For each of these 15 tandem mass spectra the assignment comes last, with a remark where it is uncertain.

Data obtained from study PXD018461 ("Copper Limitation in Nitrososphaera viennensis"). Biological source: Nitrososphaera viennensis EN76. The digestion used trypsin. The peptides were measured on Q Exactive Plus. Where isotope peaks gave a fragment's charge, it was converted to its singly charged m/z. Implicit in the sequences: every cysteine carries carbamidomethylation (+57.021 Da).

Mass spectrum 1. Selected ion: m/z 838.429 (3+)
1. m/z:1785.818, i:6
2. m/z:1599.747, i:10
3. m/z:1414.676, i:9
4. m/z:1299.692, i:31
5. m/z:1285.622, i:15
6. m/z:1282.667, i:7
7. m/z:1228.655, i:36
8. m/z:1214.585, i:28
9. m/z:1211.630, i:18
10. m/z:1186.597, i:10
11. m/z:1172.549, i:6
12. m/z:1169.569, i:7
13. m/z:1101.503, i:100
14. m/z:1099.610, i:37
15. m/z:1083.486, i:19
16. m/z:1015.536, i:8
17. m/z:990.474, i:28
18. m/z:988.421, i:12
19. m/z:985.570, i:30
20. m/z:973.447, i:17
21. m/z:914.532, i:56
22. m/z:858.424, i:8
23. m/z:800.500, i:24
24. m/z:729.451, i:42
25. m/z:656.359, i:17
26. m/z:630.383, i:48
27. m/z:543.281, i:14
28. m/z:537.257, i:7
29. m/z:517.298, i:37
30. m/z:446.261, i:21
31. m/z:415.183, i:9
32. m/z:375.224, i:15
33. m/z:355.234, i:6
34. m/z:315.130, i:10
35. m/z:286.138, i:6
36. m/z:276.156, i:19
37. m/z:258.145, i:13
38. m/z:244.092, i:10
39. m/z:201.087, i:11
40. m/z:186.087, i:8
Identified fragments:
y2 +EK	276.156
y3 +V	375.224
y4 +A	446.261
y5 +A	517.298
y6 +I	630.383
y7 +V	729.451
y9 +NA	914.532
y10 +A	985.570
y11 +N	1099.610
y12 +E	1228.655
y13 +A	1299.692
b3 +IGD	286.138
b4 +E	415.183
b5 +K	543.281
b6 +L	656.359
b8 +SD	858.424
b9 +D	973.447
b10 +Q	1101.503
b11 +L	1214.585
b12 +A	1285.622
b13 +E	1414.676
b15 +NA	1599.747
y12-NH3	1211.630
y13-NH3	1282.667
b10-H2O	1083.486
b19-NH3++	990.474
a3	258.145
a11	1186.597
internal NA	186.087
internal AE	201.087
internal DQ	244.092
internal AEN	315.130
internal AVIA	355.234
Possible sequences: {"IGDEKLSDDQLAENANAVIAAVEK": "99%"}
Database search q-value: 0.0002; Protein match: Large ribosomal subunit protein uL1 (rpl1p, A0A060HL59)

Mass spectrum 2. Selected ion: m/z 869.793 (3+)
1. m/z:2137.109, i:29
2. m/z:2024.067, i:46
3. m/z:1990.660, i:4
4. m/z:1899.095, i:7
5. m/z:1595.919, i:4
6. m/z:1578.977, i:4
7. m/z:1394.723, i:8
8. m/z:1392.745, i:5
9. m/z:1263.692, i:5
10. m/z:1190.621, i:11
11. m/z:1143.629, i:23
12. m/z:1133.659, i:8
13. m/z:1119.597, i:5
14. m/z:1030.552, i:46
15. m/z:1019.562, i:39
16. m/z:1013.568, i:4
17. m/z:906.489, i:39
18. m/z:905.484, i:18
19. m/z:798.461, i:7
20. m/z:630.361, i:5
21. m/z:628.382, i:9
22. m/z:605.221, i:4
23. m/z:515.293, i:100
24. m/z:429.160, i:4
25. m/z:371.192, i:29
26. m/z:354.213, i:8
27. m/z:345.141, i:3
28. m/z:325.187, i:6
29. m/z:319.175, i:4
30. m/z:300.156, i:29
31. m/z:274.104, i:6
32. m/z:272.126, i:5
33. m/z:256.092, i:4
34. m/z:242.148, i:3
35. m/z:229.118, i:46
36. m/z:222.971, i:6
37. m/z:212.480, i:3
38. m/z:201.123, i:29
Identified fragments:
y5	630.361
y9	1030.552
y10 +I	1143.629
y14	1595.919
y14++	798.461
y18	2024.067
b2 +VE	229.118
b3 +A	300.156
b4 +A	371.192
a2	201.123
internal AAV	242.148
internal EAA	272.126
internal PQK	354.213
internal PSED	429.160
Possible sequences: {"VEAAVNPSEDPQKVISAIENVIER": "90%"}
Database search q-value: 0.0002; Protein match: UPF0201 protein NVIE_025110 (NVIE_025110, A0A060HNQ6)

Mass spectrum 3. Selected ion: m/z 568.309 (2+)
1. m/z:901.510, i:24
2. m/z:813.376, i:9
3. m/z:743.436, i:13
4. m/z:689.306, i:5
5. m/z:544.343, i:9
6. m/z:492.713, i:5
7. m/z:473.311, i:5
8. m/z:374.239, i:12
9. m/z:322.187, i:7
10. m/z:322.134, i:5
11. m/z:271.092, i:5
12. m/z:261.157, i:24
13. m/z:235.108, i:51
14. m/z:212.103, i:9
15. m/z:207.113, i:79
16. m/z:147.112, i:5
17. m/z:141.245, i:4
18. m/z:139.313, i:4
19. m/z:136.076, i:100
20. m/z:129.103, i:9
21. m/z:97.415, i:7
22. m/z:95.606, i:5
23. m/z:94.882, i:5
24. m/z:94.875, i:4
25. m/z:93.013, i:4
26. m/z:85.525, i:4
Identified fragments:
y1 +K	147.112
y2 +N	261.157
y3 +L	374.239
y4 +V	473.311
y5 +A	544.343
y7 +AQ	743.436
y9 +SA	901.510
b2 +YA	235.108
b3 +S	322.134
y1-H2O	129.103
a2	207.113
Imm-Y	136.076
Possible sequences: {"YASAAQAVLNK": "99%"}
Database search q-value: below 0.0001; Protein match: 3-hydroxybutyryl-CoA dehydratase (NVIE_008340, A0A060HPB6)

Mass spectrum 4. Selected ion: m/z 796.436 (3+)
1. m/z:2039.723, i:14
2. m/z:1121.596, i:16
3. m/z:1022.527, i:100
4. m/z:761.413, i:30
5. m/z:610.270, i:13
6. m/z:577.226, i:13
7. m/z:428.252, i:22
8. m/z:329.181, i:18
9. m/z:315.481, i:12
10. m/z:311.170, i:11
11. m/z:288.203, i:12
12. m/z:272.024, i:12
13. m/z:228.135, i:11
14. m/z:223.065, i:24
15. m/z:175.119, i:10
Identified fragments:
y1 +R	175.119
y2 +I	288.203
y7	761.413
y9 +NF	1022.527
y10 +V	1121.596
b3 +ISQ	329.181
b4 +V	428.252
b3-H2O	311.170
internal QV	228.135
Possible sequences: {"ISQVLVNLVDNAVNFTESGVIR": "90%"}
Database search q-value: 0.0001; Protein match: histidine kinase (NVIE_001040, A0A060HFY7)

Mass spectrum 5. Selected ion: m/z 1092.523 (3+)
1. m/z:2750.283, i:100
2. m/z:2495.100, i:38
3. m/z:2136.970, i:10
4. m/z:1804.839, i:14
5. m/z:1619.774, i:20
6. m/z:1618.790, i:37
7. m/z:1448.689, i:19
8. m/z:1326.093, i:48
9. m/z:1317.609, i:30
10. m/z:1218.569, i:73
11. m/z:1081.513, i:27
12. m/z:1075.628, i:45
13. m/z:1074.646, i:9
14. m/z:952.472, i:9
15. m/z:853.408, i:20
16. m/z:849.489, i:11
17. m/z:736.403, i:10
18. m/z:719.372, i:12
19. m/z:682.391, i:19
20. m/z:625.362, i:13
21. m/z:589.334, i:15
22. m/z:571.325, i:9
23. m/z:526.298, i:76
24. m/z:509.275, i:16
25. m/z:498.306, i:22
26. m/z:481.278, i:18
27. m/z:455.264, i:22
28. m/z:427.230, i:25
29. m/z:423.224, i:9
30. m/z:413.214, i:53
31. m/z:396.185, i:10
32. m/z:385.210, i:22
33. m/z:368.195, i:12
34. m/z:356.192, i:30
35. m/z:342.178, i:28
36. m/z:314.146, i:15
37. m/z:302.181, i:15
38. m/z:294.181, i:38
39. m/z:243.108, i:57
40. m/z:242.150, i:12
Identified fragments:
y2 +FK	294.181
y3 +E	423.224
y7	853.408
y8 +V	952.472
y9 +E	1081.513
y10 +H	1218.569
y12 +MV	1448.689
y14 +GL	1618.790
y16 +AD	1804.839
y22	2495.100
y24++ +GV	1326.093
y25 +V	2750.283
b5	413.214
b6 +I	526.298
b7 +V	625.362
b8 +G	682.391
b5-NH3	396.185
b6-NH3	509.275
b26-NH3++	1317.609
a6	498.306
internal QI	242.150
internal GGQ	243.108
internal VGGQ	342.178
internal GGQI	356.192
internal GVDL	385.210
Possible sequences: {"AVGGQIVGVDLMESDADGLMVHEVNNTTEFK": "90%"}
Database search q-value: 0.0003; Protein match: Alpha-aminoadipate lysW ligase LysX (lysX1, A0A060HMP5)

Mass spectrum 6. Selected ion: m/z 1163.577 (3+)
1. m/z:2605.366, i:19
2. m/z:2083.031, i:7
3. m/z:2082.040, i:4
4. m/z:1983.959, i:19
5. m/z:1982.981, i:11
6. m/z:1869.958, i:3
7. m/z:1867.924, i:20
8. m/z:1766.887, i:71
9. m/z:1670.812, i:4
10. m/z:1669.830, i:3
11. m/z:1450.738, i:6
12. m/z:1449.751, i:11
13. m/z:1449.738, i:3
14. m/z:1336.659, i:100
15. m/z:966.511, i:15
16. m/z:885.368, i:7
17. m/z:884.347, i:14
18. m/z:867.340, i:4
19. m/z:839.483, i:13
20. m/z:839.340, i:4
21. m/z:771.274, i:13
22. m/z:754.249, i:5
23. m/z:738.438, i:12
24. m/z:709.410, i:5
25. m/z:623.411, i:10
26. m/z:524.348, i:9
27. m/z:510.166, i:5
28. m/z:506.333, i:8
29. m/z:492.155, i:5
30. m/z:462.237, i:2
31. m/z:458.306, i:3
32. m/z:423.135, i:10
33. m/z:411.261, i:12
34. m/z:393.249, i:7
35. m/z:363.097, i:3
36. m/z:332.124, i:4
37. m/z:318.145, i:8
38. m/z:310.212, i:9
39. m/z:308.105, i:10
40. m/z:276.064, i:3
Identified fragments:
y4	458.306
y6 +HN	709.410
y8 +QE	966.511
y12	1336.659
y13 +L	1449.738
y15 +GY	1669.830
y16 +P	1766.887
y17 +T	1867.924
y18 +D	1982.981
y19 +V	2082.040
y24	2605.366
b2 +FC	308.105
b3 +D	423.135
b4 +S	510.166
b6 +FN	771.274
b7 +I	884.347
b4-H2O	492.155
b6-NH3	754.249
b7-NH3	867.340
internal CD	276.064
internal PIV	310.212
internal PGY	318.145
internal CDS	363.097
internal PIVT	411.261
internal SFNI	462.237
internal PIVTLV	623.411
y19 isotope	2083.031
Possible sequences: {"FCDSFNIPIVTLVDTPGYLPGTDQEHNGIIR": "99%"}
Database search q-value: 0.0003; Protein match: Acetyl-CoA/ propionyl-CoA carboxylase, carboxyltransferase subunit (accB, A0A060HG54)

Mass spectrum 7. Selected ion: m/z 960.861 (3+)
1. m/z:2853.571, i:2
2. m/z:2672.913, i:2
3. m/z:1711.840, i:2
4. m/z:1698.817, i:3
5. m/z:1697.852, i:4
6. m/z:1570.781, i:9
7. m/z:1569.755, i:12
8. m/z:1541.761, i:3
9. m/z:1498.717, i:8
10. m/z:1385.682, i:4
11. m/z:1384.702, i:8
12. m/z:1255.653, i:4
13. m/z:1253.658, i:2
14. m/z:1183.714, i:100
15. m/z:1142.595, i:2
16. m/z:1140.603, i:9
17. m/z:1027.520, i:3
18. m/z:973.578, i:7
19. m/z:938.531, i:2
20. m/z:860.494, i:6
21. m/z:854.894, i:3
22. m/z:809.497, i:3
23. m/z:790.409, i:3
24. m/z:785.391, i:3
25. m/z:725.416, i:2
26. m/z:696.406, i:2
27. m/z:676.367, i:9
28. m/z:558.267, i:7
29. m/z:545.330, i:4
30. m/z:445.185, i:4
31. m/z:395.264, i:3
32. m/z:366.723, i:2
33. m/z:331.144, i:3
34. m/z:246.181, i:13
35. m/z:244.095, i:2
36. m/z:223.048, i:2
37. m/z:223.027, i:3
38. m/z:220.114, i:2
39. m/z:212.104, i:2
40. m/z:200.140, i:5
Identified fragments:
y2 +VK	246.181
y5 +GIE	545.330
y6 +M	676.367
y8 +AI	860.494
y9 +L	973.578
y11 +PI	1183.714
b3 +MAQ	331.144
b4 +N	445.185
b5 +I	558.267
b11	1255.653
b12 +E	1384.702
b13 +N	1498.717
b14 +A	1569.755
b14++	785.391
b15 +K	1697.852
b23++	1253.658
internal AK	200.140
internal EN	244.095
internal PILA	395.264
Possible sequences: {"MAQNIIEREGLENAKPILAIMGIEVK": "99%"}
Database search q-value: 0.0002; Protein match: Putative pyridoxamine 5'-phosphate oxidase, FMN-binding (NVIE_010540, A0A060HNY6)

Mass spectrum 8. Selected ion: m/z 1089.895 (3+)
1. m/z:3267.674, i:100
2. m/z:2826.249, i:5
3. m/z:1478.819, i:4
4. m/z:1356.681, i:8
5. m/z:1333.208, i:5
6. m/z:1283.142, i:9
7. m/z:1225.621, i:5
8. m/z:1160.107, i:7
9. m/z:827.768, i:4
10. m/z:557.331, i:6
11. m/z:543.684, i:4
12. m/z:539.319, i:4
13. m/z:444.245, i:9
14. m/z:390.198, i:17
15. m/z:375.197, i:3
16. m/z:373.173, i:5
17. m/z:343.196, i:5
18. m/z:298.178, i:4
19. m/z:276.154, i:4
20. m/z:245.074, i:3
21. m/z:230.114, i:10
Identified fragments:
y2 +EK	276.154
y3 +N	390.198
y20++	1160.107
y21++ +M	1225.621
b4	444.245
b5 +L	557.331
y3-NH3	373.173
b3-H2O	298.178
b5-H2O	539.319
precursor	3267.674
internal TQL	343.196
Possible sequences: {"LTTQLFNMKEGDEISWVRPTGIFTINEK": "60%"}

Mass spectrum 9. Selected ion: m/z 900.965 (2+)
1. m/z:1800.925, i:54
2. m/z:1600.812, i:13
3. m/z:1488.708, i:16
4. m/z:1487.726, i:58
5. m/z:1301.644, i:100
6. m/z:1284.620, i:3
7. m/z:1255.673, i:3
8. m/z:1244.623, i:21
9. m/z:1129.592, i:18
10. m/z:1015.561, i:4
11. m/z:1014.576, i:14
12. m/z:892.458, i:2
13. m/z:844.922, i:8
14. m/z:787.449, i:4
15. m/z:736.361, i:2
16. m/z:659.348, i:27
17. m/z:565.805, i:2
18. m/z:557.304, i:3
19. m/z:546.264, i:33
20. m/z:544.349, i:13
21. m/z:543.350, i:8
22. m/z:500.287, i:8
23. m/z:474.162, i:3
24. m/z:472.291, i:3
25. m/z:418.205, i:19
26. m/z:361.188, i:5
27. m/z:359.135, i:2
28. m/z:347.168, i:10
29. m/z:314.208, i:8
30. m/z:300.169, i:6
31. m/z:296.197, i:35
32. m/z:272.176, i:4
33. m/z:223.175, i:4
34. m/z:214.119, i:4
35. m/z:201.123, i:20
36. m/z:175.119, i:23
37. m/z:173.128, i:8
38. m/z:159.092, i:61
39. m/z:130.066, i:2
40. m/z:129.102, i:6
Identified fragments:
y1 +R	175.119
y3 +GD	347.168
y4 +A	418.205
y5 +Q	546.264
y6 +I	659.348
y7 +K	787.449
y9 +IN	1014.576
y10 +D	1129.592
y11 +D	1244.623
y12 +G	1301.644
y13 +W	1487.726
y14 +L	1600.812
b2 +LS	201.123
b3 +L	314.208
b4 +W	500.287
b5 +G	557.304
b11	1255.673
y12-NH3	1284.620
b3-H2O	296.197
a2	173.128
a4	472.291
precursor-NH3++	892.458
precursor	1800.925
internal LW-CO	272.176
internal LW	300.169
internal WGD	359.135
internal WGDD	474.162
Imm-W	159.092
Possible sequences: {"LSLWGDDINKIQAGDR": "99%"}
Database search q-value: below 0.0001; Protein match: Putative nucleic acid binding OB-fold tRNA/helicase-type (NVIE_009740, A0A060HPR7)

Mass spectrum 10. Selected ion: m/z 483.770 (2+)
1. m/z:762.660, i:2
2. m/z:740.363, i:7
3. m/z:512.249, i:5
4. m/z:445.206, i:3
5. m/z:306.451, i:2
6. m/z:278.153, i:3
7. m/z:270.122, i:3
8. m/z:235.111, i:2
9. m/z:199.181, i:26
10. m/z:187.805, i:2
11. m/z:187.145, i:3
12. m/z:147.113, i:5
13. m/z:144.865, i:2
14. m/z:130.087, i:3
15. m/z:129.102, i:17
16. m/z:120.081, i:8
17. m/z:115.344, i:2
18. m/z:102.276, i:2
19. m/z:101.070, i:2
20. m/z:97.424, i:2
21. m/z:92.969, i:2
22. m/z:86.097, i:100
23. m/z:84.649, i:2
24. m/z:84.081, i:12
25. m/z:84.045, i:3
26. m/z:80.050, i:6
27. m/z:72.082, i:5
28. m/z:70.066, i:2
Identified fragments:
y1 +K	147.113
y2 +M	278.153
y4 +SF	512.249
y6 +DI	740.363
y1-H2O	129.102
y1-NH3	130.087
a2	199.181
Imm-K-NH3	84.081
Imm-L/I	86.097
Imm-F	120.081
Possible sequences: {"IIDISFMK": "98%"}
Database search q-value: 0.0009; Protein match: 7-cyano-7-deazaguanine synthase (queC1, A0A060HPX0)

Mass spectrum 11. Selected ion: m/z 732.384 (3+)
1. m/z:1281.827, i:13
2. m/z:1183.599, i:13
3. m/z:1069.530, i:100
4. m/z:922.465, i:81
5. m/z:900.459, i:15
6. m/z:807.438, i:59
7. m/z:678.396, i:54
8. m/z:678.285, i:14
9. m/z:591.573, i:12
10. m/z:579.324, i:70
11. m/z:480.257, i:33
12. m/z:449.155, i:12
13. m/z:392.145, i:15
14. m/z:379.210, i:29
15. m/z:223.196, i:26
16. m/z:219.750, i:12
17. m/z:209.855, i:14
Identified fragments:
y3 +GFR	379.210
y4 +T	480.257
y5 +V	579.324
y6 +V	678.396
y7 +E	807.438
y8 +D	922.465
y9 +F	1069.530
internal FDE	392.145
Possible sequences: {"ITQQNDTVLIFDEVVTGFR": "90%"}
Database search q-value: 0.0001; Protein match: Glutamate-1-semialdehyde 2,1-aminomutase (hemL2, A0A060HNL0)

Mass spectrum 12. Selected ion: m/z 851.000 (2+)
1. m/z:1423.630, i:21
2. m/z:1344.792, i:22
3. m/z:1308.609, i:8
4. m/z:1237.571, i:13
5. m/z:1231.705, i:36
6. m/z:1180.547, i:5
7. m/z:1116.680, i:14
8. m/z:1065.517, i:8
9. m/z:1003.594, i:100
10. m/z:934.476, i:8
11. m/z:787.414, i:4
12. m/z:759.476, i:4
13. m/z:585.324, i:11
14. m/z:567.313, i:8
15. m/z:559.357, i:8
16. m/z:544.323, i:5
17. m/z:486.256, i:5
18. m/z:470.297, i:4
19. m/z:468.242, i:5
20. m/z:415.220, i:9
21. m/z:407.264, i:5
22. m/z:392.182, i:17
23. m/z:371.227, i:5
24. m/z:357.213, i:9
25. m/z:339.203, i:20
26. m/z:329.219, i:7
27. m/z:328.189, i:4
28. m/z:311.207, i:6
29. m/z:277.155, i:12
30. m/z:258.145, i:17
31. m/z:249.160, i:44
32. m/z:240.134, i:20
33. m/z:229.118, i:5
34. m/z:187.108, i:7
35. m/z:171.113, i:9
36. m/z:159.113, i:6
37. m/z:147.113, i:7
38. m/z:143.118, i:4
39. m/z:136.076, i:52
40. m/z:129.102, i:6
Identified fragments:
y1 +K	147.113
y6	559.357
y8 +TV	759.476
y10 +PF	1003.594
y11 +I	1116.680
y12 +D	1231.705
y13 +I	1344.792
b2 +VA	171.113
b3 +S	258.145
b4 +V	357.213
b5 +I	470.297
b6 +D	585.324
y1-H2O	129.102
b3-H2O	240.134
b4-H2O	339.203
b6-H2O	567.313
a2	143.118
a4	329.219
internal SV-CO	159.113
internal SV	187.108
internal ID	229.118
internal VID	328.189
internal ASVI	371.227
internal SVID	415.220
Possible sequences: {"VASVIDIPFTVGGGIKK": "99%"}
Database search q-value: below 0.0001; Protein match: Imidazole glycerol phosphate synthase subunit HisF (hisF, A0A060HT02)

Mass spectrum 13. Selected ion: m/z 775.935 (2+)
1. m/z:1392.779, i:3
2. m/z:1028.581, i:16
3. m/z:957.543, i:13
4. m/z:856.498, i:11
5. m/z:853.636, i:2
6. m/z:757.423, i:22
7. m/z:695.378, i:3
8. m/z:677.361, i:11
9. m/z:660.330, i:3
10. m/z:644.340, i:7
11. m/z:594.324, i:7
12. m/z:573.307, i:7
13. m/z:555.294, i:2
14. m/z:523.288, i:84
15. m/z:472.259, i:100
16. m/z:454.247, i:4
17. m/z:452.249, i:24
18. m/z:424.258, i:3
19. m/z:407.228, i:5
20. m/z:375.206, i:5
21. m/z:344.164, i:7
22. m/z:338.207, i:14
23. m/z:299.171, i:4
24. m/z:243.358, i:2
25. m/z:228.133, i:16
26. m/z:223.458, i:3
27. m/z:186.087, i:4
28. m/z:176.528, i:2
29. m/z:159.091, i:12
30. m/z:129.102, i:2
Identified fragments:
y3 +PMK	375.206
y4 +P	472.259
y5 +T	573.307
y6 +A	644.340
y7 +I	757.423
y8 +V	856.498
y9 +T	957.543
y10 +A	1028.581
b3 +[-17.0265]-QLL	338.207
b4 +N	452.249
b5 +A	523.288
b6 +A	594.324
b7 +T	695.378
y1-H2O	129.102
y4-H2O	454.247
y5-H2O	555.294
b7-H2O	677.361
a4	424.258
internal NA	186.087
internal LN	228.133
internal LNA	299.171
Possible sequences: {"[-17.0265]-QLLNAATVIATPPMK": "99%"}
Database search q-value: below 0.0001; Protein match: 50S ribosomal protein L3 (rpl3p, A0A060HGI5)

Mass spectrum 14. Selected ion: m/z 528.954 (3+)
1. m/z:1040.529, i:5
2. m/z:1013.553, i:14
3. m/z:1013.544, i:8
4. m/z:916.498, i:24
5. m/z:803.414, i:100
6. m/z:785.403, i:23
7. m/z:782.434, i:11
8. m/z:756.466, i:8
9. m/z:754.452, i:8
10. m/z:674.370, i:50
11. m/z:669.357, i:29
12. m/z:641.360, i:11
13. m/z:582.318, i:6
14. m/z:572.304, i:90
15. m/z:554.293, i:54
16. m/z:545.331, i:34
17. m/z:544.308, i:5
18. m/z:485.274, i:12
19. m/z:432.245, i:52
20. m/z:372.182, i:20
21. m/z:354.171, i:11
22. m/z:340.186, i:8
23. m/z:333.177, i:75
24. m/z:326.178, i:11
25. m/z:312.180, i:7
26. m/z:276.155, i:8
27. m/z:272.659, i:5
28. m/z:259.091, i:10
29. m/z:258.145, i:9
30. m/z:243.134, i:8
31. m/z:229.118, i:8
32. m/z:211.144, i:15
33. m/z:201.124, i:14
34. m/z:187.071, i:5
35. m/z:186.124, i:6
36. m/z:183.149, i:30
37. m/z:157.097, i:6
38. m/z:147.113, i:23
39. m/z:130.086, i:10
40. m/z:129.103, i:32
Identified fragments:
y1 +K	147.113
y2 +E	276.155
y3 +G	333.177
y4 +V	432.245
y5 +L	545.331
y6 +E	674.370
y7 +E	803.414
y8 +L	916.498
y9 +P	1013.553
b5	485.274
b6 +S	572.304
b7 +P	669.357
b8 +L	782.434
b10 +EE	1040.529
y1-H2O	129.103
y1-NH3	130.086
y2-H2O	258.145
y7-H2O	785.403
b6-H2O	554.293
b7-H2O++	326.178
a6	544.308
a7	641.360
internal VG	157.097
internal PL-CO	183.149
internal GK	186.124
internal GE	187.071
internal LS	201.124
internal PL	211.144
internal DL	229.118
internal LE	243.134
internal EE	259.091
internal PLE	340.186
Possible sequences: {"AGKDLSPLEELVGEK": "99%"}
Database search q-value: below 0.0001; Protein match: Putative FAD/NAD(P)-binding oxidoreductase (NVIE_007970, A0A060HP89)

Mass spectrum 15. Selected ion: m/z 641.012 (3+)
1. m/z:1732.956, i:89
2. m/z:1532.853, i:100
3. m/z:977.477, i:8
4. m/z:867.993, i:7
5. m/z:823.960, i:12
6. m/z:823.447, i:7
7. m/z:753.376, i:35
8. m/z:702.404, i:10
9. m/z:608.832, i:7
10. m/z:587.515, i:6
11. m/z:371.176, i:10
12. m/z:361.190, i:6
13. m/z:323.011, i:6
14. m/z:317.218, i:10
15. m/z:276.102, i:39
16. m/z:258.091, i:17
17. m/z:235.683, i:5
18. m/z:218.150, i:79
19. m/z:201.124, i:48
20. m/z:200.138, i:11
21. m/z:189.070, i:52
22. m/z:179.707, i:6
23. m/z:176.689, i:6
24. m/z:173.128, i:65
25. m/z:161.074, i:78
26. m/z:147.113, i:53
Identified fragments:
y1 +K	147.113
y2 +A	218.150
y3 +V	317.218
y12++	702.404
y13 +E	1532.853
y15 +SI	1732.956
b2 +GM	189.070
b3 +S	276.102
b13++	753.376
y2-H2O	200.138
y2-NH3	201.124
b3-H2O	258.091
b4-H2O	371.176
a2	161.074
Possible sequences: {"GMSIEKAREFLENVVAK": "99%"}
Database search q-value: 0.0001; Protein match: Large ribosomal subunit protein uL22 (rpl22p, A0A060HD96)